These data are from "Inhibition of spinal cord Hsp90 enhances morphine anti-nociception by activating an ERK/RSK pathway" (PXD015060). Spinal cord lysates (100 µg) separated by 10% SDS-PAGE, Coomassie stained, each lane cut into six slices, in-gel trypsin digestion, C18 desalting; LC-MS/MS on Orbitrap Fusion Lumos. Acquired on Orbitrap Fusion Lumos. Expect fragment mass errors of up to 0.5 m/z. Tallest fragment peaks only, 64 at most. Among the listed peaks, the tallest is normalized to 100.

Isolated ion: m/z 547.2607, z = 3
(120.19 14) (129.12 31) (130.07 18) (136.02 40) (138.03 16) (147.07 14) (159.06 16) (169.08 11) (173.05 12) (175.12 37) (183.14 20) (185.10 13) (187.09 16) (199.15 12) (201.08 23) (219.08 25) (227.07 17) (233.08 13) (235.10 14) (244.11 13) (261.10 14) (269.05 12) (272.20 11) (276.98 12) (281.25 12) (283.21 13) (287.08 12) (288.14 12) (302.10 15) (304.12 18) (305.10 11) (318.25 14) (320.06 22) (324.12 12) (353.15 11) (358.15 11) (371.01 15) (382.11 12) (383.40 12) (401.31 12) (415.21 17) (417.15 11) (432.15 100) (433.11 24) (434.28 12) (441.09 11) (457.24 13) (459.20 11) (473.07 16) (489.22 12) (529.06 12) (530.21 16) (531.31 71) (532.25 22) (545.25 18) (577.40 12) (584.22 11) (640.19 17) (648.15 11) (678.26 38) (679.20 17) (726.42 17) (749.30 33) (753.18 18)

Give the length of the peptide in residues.
15 amino acid residues.

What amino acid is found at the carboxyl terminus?
Arginine (R)

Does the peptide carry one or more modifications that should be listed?
Yes; oxidation on M2.

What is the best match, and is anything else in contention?
AM[Oxidation]TLEEAEAFVGAER, 0.99

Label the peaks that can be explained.
175.12	y1+
219.08	b2+
287.08	y2-NH3+
302.10	b3-H2O+
304.12	y2+
320.06	b3+
358.15	y3-NH3+
432.15	y4+
531.31	y5+
532.25	y5+ isotope
678.26	y6+
679.20	y6+ isotope
749.30	y7+

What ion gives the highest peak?
Assignment for m/z 432.15: y4+, i.e. the last 4 residues (GAER), charge 1+.